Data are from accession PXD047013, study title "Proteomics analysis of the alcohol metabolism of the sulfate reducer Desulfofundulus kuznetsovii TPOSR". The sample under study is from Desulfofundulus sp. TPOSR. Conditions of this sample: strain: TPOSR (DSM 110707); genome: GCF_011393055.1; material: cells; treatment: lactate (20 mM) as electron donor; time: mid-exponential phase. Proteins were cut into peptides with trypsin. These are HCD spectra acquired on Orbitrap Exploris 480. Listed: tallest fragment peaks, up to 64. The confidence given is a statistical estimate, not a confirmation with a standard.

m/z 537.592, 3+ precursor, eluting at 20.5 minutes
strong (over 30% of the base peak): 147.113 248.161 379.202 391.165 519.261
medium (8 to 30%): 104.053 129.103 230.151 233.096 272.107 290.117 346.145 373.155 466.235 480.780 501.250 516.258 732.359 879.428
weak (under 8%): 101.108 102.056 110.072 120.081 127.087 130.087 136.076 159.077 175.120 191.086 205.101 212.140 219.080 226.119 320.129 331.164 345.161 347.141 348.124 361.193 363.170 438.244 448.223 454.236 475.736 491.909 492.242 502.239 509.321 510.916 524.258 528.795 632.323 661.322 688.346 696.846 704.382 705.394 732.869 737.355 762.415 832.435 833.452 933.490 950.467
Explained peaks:
Imm-K 101.108
Imm-E 102.056
Imm-M 104.053
Imm-H 110.072
Imm-F 120.081
Imm-Y 136.076
a2 191.086
y1 205.101
b2 219.080
a3 320.129
y4 2+ 331.164
b3 348.124
y7 2+ 475.736
parent-CH4SO 3+ 516.258
y3 524.258
y10 2+ 632.323
y4 661.322
y11 2+ 696.846
y5 732.359
y6 879.428
y7 950.467
Peptide: M[+15.9949]AEANKAFAHYRW (very strong, 99%)
Modified residues: oxidation on M1 | Elemental formula: C73H103N21O19S | Explained intensity: 18% | Bond coverage: 8 of 12